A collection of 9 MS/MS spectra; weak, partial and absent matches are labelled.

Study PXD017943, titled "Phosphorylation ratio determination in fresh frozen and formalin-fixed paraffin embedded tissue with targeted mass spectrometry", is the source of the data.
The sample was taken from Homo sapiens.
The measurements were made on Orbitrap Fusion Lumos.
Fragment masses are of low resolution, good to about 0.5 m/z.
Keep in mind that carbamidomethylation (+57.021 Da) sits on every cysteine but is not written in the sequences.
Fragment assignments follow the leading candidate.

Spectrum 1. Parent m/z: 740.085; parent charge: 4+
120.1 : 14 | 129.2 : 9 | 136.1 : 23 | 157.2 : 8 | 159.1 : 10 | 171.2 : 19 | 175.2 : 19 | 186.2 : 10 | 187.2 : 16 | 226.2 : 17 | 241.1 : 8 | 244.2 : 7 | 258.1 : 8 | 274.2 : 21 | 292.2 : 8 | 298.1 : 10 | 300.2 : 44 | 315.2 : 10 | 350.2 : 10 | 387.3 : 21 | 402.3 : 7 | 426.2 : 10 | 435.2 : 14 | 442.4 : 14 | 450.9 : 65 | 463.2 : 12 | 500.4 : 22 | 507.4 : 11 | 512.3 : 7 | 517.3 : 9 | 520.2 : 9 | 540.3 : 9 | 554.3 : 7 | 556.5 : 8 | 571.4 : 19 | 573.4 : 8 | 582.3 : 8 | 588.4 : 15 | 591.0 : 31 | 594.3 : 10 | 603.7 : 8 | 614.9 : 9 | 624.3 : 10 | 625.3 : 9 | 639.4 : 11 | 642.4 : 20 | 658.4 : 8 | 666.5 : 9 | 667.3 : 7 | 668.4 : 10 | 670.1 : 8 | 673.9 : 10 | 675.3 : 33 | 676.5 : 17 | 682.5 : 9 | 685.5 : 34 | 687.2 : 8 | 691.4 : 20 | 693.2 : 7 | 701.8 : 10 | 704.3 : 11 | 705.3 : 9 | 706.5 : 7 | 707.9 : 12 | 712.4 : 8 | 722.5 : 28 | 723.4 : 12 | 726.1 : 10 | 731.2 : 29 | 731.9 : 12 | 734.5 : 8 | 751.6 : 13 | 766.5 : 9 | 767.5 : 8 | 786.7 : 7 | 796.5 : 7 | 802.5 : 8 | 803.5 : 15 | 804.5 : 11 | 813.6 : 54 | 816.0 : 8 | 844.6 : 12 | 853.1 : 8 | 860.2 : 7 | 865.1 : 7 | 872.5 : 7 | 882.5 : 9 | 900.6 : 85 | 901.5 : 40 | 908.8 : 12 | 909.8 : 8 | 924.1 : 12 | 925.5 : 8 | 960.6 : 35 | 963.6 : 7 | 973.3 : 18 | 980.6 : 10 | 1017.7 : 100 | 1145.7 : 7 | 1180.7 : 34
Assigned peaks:
175.2: y1 +R
517.3: y4 +DVQ
588.4: y5 +A
675.3: y6 +S
803.5: y7 +Q
900.6: y8 +P
450.9: y8++
187.2: b2 +GE
350.2: b3 +Y
963.6: b8
751.6: b12++
816.0: b13++ +E
844.6: b14++ +G
908.8: b15++ +Q
973.3: b16++ +E
157.2: y1-H2O
658.4: y6-NH3
882.5: y8-H2O
1145.7: b10-H3PO4
573.4: b10-H3PO4++
924.1: b16-H3PO4++
980.6: b17-H3PO4++
159.1: a2
136.1: imm(Y)
676.5: y6 isotope
901.5: y8 isotope
Candidate peptides:
* GEYQESLRS(+79.97)LEEEGQELPQSADVQR, 0.50
* GEYQES(+79.97)LRSLEEEGQELPQSADVQR, 0.45
The site of the modification is ambiguous.
From protein: Nestin (NES, P48681); Species: Homo sapiens

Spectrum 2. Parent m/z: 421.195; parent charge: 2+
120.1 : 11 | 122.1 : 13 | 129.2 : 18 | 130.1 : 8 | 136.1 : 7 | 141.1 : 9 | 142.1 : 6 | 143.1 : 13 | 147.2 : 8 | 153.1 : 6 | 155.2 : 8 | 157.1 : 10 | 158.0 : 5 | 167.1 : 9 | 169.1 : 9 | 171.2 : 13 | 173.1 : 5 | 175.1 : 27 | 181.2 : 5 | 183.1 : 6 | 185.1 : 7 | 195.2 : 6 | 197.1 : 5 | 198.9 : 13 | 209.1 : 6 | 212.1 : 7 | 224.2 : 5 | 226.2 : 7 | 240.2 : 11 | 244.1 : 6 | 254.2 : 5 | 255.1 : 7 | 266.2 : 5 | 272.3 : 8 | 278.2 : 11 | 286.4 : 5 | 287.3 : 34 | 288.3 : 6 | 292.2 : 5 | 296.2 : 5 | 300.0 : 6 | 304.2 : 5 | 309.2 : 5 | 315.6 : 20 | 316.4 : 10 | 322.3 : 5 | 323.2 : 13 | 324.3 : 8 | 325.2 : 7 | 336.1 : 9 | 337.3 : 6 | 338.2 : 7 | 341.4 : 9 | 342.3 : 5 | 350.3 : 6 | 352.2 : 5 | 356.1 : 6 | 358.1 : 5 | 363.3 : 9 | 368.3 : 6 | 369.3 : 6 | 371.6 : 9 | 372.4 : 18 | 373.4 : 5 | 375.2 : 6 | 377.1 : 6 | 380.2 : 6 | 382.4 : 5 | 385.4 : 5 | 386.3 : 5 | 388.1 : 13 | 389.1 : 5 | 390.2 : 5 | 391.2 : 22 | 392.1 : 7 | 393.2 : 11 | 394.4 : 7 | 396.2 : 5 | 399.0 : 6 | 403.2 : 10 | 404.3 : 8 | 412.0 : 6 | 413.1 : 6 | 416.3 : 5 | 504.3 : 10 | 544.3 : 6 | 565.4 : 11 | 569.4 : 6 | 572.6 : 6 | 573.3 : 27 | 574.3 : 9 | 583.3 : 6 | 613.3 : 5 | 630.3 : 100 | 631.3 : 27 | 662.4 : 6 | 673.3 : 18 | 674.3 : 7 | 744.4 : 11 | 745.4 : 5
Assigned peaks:
175.1: y1 +R
304.2: y2 +E
391.2: y3 +S
504.3: y4 +L
171.2: b2 +LG
338.2: b3 +S(+79.97)
157.1: y1-H2O
573.3: y5-H3PO4
630.3: y6-H3PO4
153.1: b2-H2O
240.2: b3-H3PO4
569.4: b6-H3PO4
143.1: a2
287.3: y5-H3PO4++ or y2-NH3
372.4: parent-H3PO4++
392.1: y3 isotope
574.3: y5-H3PO4 isotope
631.3: y6-H3PO4 isotope
Candidate peptides:
* LGS(+79.97)LSER, 0.85
Mods: phosphorylation on S3; Monoisotopic mass: 840.3742 Da

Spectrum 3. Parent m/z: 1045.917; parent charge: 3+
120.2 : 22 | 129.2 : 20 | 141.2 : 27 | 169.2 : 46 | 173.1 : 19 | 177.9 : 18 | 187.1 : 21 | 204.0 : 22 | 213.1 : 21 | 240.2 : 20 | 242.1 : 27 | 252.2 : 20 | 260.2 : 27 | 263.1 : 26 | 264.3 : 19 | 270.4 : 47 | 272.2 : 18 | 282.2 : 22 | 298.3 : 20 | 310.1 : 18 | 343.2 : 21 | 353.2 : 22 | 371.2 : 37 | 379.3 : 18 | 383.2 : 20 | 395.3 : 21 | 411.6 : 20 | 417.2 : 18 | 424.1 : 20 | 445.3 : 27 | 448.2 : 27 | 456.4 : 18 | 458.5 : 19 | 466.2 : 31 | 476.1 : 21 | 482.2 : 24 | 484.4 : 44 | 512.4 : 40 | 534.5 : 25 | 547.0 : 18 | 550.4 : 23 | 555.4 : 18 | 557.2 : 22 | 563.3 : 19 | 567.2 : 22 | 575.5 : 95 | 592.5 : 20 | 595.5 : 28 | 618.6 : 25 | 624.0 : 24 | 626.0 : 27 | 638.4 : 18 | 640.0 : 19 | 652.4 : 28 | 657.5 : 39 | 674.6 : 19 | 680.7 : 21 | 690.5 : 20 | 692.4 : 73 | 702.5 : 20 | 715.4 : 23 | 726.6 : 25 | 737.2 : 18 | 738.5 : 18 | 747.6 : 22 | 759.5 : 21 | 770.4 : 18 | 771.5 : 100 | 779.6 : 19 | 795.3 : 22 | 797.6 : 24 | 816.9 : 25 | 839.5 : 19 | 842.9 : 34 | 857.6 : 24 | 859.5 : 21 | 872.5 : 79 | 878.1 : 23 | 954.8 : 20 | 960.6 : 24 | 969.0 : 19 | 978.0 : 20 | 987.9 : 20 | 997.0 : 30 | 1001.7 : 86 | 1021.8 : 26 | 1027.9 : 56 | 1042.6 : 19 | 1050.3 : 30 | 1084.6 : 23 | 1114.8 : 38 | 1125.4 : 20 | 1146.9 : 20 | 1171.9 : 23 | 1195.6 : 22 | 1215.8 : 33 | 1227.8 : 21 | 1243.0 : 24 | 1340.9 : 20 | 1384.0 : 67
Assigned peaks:
260.2: y2 +LK
575.5: y5 +PAF
674.6: y6 +V
771.5: y7 +P
872.5: y8 +T
1001.7: y9 +E
1114.8: y10 +L
1215.8: y11 +T
1384.0: y13 +PA
692.4: y13++
797.6: y15++ +PL
371.2: b4
484.4: b5 +L
960.6: b9
129.2: y1-H2O
353.2: b4-H2O
563.3: b6-H2O
1340.9: b13-H2O
120.2: imm(F)
Candidate peptides:
* LGSLLPVLS(+79.97)PTSLPSPLPATLETPVPAFLK, 0.50
* LGSLLPVLSPTSLPS(+79.97)PLPATLETPVPAFLK, 0.35
* LGSLLPVLSPTS(+79.97)LPSPLPATLETPVPAFLK, 0.10
The site of the modification is ambiguous.
From protein: Nestin (NES, P48681); Species: Homo sapiens

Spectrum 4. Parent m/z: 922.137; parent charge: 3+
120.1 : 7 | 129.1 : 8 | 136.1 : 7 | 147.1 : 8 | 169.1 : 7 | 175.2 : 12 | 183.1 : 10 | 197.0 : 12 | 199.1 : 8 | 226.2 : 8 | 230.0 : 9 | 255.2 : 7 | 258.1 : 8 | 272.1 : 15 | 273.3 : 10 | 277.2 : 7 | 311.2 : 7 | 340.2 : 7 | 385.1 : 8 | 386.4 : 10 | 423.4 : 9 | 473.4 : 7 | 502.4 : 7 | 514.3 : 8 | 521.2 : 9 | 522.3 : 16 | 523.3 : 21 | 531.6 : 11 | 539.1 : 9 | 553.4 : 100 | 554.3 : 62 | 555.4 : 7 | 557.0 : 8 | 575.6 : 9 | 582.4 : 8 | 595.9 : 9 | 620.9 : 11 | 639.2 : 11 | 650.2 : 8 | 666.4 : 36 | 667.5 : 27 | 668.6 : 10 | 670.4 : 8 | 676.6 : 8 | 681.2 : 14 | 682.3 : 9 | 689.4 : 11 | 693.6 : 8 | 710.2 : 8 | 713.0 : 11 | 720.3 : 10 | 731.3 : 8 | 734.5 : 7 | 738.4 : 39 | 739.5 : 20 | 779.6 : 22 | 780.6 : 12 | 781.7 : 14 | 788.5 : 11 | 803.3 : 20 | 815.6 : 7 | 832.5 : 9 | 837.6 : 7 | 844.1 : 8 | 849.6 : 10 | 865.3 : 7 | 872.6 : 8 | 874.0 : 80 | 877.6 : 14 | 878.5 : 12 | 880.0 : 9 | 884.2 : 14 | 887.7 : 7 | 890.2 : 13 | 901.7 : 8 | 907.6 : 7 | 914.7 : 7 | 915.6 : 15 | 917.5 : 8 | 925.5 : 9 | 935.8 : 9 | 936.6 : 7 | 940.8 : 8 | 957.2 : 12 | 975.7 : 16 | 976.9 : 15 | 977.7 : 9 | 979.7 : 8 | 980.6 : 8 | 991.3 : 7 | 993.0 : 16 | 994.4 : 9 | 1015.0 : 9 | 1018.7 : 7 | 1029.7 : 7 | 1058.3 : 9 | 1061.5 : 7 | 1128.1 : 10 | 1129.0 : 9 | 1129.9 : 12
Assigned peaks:
175.2: y1 +R
272.1: y2 +P
553.4: y5 +PAL
277.2: y5++
666.4: y6 +L
779.6: y7 +L
975.7: y9 +PV
788.5: y15++
502.4: b5
738.4: b7 +HV
255.2: y2-NH3
199.1: b2-H2O
720.3: b7-H2O
639.2: b6 or b13++
739.5: b7 isotope
780.6: y7 isotope
Candidate peptides:
* DTPTSHVPSGPLSSSATS(+79.97)PVLLPALPR, 0.65
* DTPTSHVPSGPLSSS(+79.97)ATSPVLLPALPR, 0.10
* DTPTSHVPSGPLSSSAT(+79.97)SPVLLPALPR, 0.10
* DTPTSHVPSGPLSS(+79.97)SATSPVLLPALPR, 0.05
The site of the modification is ambiguous.
From protein: Sal-like protein 1 (SALL1, Q9NSC2); Species: Homo sapiens

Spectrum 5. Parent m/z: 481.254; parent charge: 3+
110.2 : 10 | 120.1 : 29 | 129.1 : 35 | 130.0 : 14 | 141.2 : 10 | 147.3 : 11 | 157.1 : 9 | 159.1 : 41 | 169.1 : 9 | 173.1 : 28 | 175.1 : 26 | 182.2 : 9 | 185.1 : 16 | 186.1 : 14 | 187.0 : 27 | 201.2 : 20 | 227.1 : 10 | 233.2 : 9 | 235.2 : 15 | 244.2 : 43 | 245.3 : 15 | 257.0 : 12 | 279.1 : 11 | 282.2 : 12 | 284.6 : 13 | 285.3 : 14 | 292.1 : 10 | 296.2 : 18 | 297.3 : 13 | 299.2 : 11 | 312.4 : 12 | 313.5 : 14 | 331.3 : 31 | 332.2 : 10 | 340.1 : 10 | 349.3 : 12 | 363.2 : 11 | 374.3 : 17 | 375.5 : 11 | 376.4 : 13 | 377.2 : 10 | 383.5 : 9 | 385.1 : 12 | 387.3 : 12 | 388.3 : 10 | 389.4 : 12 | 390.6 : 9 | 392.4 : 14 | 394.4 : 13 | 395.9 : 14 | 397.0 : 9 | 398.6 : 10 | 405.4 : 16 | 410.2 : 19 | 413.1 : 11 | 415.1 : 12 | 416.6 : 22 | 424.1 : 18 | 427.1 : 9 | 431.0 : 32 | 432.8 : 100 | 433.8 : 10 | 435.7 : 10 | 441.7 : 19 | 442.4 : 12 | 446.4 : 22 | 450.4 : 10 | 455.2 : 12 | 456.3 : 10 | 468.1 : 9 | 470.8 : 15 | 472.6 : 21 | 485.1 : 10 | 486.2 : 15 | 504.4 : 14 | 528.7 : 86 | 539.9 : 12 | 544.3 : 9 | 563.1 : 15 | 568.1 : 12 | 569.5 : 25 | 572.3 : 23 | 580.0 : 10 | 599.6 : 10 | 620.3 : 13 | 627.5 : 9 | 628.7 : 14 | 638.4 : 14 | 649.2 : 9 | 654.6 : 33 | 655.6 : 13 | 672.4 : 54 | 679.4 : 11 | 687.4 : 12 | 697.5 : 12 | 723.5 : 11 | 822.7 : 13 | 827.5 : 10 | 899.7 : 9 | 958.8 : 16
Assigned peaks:
147.3: y1 +K
244.2: y2 +P
331.3: y3 +S
654.6: y6 +PLL
528.7: y9++ +PHS(+79.97)
187.0: b2 +VS
387.3: b4 +LS
129.1: y1-H2O
431.0: y8-H3PO4++
169.1: b2-H2O
159.1: a2
110.2: imm(H)
655.6: y6 isotope
Candidate peptides:
* VSLSPHS(+79.97)PLLSPK, 0.95
Mods: phosphorylation on S7; Monoisotopic mass: 1440.7378 Da; From protein: NAC-alpha domain-containing protein 1 (NACAD, O15069); Species: Homo sapiens

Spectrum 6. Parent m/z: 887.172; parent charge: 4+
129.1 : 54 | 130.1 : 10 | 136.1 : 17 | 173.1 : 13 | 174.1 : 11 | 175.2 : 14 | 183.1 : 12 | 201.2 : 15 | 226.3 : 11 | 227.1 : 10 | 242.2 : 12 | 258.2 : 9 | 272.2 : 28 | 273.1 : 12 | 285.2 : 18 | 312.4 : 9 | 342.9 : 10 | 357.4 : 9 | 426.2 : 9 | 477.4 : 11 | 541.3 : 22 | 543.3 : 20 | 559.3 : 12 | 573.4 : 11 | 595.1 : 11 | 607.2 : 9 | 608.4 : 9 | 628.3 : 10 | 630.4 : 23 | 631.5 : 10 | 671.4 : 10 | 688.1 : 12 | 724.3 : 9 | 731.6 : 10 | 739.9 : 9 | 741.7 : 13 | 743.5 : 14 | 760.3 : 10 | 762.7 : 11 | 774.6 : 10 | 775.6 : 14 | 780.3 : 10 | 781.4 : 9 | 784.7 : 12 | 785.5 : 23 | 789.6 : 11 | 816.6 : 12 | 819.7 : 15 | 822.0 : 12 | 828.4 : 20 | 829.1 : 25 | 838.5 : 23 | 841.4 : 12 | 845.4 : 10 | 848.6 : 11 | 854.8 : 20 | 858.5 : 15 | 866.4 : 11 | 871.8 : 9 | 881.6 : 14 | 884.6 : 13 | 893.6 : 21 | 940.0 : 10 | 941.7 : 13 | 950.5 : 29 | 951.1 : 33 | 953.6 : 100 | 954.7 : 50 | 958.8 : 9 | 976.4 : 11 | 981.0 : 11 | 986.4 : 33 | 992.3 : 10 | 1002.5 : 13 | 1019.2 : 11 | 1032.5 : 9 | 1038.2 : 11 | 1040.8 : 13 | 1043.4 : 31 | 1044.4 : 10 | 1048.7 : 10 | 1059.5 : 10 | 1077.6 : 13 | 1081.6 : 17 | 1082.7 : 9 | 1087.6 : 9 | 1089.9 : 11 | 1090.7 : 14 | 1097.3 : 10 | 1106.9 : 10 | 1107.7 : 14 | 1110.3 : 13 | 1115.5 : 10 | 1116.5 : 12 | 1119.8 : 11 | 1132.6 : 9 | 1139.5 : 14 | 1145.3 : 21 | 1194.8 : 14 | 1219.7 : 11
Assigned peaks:
175.2: y1 +R
543.3: y5
630.4: y6 +S
743.5: y7 +I
953.6: y9 +PL
1081.6: y10 +K
1194.8: y11 +L
950.5: y18++
986.4: y19++ +A
1043.4: y20++ +N
1107.7: y21++ +E
201.2: b2 +IS
731.6: b12++
881.6: b15++ +NAD
838.5: y8-H2O
183.1: b2-H2O
426.2: b4-H2O
136.1: imm(Y)
631.5: y6 isotope
954.7: y9 isotope
1082.7: y10 isotope
Candidate peptides:
* ISENYSDKS(+79.97)DIENADESSSSILKPLISPAAER, 0.45
* ISENYS(+79.97)DKSDIENADESSSSILKPLISPAAER, 0.30
* IS(+79.97)ENYSDKSDIENADESSSSILKPLISPAAER, 0.05
The site of the modification is ambiguous.
From protein: Electrogenic sodium bicarbonate cotransporter 1 (SLC4A4, Q9Y6R1); Species: Homo sapiens

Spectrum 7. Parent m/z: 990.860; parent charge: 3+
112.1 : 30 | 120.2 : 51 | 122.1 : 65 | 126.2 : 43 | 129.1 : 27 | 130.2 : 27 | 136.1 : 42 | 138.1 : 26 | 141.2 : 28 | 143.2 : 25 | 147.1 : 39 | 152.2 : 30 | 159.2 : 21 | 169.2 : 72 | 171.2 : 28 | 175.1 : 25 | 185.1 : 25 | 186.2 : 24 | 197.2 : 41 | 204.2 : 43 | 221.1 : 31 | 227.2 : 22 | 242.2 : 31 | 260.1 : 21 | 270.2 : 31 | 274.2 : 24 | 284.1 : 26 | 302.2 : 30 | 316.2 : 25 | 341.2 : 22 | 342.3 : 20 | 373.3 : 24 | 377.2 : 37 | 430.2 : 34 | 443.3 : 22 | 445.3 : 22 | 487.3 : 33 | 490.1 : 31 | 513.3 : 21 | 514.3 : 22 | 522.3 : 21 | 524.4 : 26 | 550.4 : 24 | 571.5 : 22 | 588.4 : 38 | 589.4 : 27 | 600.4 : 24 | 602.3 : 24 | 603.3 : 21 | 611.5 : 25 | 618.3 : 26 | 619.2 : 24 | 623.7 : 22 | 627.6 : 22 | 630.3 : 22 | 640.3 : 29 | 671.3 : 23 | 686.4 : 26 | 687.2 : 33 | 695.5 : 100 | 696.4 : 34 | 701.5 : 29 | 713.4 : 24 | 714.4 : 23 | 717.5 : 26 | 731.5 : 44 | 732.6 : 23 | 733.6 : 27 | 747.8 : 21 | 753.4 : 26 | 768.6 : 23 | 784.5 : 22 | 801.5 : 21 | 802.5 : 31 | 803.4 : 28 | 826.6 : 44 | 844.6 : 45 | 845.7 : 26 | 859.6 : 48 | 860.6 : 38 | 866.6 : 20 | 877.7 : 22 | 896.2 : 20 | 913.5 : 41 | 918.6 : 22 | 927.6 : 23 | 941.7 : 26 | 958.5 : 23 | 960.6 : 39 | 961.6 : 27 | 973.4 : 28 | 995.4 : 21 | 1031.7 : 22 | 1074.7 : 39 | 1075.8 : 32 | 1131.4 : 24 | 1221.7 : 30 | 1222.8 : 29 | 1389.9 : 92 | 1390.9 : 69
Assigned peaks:
147.1: y1 +K
260.1: y2 +I
487.3: y4 +QV
588.4: y5 +T
701.5: y6 +I
802.5: y7 +T
859.6: y8 +G
960.6: y9 +T
1074.7: y10 +N
1221.7: y11 +F
611.5: y11++
1389.9: y13 +PA
695.5: y13++
801.5: y15++ +IV
377.2: b3 +TFQ
618.3: b5 +LQ
731.5: b6 +L
844.6: b7 +L
242.2: y2-H2O
600.4: b5-H2O
713.4: b6-H2O
913.5: b8-H3PO4
866.6: b16-H2O++
221.1: a2
826.6: b16-H3PO4++ or b7-H2O
958.5: parent-H3PO4+++
120.2: imm(F)
732.6: b6 isotope
845.7: b7 isotope
961.6: y9 isotope
1075.8: y10 isotope
1222.8: y11 isotope
1390.9: y13 isotope
Candidate peptides:
* TFQLQLLS(+79.97)PSSSIVPAFNTGTITQVIK, 0.70
* TFQLQLLSPS(+79.97)SSIVPAFNTGTITQVIK, 0.10
* TFQLQLLSPSS(+79.97)SIVPAFNTGTITQVIK, 0.10
* TFQLQLLSPSSS(+79.97)IVPAFNTGTITQVIK, 0.05
The site of the modification is ambiguous.
From protein: AP-1 complex subunit gamma-1 (AP1G1, O43747); Species: Homo sapiens

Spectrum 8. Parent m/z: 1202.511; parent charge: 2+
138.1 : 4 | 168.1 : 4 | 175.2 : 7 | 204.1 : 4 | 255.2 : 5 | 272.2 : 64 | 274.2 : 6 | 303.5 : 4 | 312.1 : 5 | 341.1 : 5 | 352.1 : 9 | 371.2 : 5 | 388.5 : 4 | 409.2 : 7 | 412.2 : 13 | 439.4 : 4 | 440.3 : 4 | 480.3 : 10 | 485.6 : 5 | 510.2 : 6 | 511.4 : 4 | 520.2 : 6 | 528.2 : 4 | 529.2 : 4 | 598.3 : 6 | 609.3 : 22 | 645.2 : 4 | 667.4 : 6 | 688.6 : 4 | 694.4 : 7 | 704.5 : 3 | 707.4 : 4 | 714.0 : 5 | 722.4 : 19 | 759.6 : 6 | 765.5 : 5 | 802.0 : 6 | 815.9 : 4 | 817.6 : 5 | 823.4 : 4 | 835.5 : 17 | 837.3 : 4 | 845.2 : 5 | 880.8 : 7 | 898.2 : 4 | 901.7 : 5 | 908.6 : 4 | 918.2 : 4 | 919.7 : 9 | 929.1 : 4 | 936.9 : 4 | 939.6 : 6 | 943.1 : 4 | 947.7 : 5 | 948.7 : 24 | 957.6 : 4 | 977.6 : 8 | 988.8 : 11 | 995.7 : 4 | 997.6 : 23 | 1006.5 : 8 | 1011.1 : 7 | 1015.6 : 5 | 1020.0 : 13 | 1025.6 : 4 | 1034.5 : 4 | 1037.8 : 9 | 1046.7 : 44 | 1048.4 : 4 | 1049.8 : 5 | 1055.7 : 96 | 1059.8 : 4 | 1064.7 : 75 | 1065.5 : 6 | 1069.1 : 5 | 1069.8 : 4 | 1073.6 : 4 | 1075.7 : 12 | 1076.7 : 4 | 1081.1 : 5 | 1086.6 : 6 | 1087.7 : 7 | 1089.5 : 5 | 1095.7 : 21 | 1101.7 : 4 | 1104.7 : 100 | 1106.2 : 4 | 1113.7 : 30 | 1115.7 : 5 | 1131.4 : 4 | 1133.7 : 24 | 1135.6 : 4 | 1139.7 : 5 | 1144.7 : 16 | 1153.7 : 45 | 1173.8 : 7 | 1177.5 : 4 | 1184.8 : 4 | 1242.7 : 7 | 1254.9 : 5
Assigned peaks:
175.2: y1 +R
272.2: y2 +P
510.2: y4 +AS(+79.97)
1095.7: y19++
352.1: b3 +VDH
409.2: b4 +G
480.3: b5 +A
722.4: b7 +EI
835.5: b8 +I
1064.7: b10 +TQ
255.2: y2-NH3
412.2: y4-H3PO4
511.4: y5-H3PO4
598.3: y6-H3PO4
765.5: y7-H3PO4
1075.7: y10-H3PO4
1046.7: y19-H3PO4++
1133.7: b11-H3PO4
694.4: a7
609.3: b6 or y5
1153.7: parent-H3PO4++
1065.5: b10 isotope
1076.7: y10-H3PO4 isotope
Candidate peptides:
* VDHGAEIITQS(+79.97)PGRS(+79.97)SVAS(+79.97)PR, 0.55
* VDHGAEIITQS(+79.97)PGRSS(+79.97)VAS(+79.97)PR, 0.30
* VDHGAEIITQS(+79.97)PGRS(+79.97)S(+79.97)VASPR, 0.05
The site of the modification is ambiguous.
From protein: Microtubule-associated protein 2 (MAP2, P11137); Species: Homo sapiens

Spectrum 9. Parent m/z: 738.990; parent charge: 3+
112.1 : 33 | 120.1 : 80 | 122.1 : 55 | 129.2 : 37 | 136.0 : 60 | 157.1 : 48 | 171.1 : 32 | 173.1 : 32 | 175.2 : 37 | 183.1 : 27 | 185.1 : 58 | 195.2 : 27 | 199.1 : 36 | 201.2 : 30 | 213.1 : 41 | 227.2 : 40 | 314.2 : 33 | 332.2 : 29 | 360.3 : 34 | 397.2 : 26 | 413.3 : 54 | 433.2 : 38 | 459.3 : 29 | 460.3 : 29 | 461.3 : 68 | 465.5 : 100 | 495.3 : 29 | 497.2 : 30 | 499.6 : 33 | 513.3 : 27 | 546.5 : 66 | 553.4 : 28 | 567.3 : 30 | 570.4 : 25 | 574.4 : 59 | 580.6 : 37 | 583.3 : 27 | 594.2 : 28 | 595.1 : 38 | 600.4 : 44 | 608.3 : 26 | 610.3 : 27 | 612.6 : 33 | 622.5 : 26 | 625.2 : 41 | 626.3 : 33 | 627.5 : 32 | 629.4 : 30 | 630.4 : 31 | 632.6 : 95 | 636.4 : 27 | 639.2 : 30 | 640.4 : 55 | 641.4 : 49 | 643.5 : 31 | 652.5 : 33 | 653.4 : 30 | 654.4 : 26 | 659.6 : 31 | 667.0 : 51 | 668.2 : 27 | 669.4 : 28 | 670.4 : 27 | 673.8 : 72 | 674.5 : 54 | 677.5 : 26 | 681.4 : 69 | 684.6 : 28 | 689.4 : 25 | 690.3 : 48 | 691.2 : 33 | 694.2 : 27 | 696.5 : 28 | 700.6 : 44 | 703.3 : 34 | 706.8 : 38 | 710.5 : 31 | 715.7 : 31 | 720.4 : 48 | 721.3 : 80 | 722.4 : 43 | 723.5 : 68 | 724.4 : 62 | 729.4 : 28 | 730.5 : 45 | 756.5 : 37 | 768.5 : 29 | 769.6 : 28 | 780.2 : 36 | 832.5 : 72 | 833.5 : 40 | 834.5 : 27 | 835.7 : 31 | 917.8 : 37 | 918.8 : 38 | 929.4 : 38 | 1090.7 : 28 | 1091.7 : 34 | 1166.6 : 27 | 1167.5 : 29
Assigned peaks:
175.2: y1 +R
360.3: y3 +GQ
459.3: y4 +V
832.5: y7 +PEM(+15.99)
929.4: y8 +P
1167.5: y10 +AS(+79.97)
681.4: y12++ +PP
185.1: b2 +SP
332.2: b3 +F
461.3: b4 +E
574.4: b5 +I
1166.6: y11-H3PO4
669.4: b6-H2O
157.1: a2 or y1-H2O
706.8: parent-H3PO4+++
120.1: imm(F)
833.5: y7 isotope
Candidate peptides:
* SPFEIIS(+79.97)PPAS(+79.97)PPEM(+15.99)VGQR, 0.99
Mods: phosphorylation on S7, phosphorylation on S11 and oxidation on M15; Monoisotopic mass: 2213.9469 Da; From protein: Microtubule-associated protein 1A (MAP1A, P78559); Species: Homo sapiens